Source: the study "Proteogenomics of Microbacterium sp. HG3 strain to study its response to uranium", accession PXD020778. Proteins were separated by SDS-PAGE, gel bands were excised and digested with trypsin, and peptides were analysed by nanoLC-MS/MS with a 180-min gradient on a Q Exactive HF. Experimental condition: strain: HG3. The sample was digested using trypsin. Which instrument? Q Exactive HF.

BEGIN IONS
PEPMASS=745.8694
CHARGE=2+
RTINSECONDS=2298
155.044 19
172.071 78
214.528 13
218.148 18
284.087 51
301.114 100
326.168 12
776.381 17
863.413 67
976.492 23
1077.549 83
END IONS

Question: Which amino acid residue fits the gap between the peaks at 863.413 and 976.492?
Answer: The interval measures 113.079 and matches leucine or isoleucine (L/I), residue mass 113.084.

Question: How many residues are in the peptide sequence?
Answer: A total of 15 residues.

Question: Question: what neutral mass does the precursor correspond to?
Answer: (m/z − 1.00728) × 2 = 1489.724 Da.

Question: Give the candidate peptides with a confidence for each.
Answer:
1. GNEITLSGDTDAVAK | 99%

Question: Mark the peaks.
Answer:
* 218.148 = y2
* 776.381 = y8
* 863.413 = y9
* 976.492 = y10
* 1077.549 = y11
* 172.071 = b2
* 301.114 = b3
* 155.044 = b2-17
* 284.087 = b3-17

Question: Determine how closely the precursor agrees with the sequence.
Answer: The calculated m/z is 745.8703, so the error is -1.2 ppm.

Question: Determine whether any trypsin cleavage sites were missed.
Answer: No, none.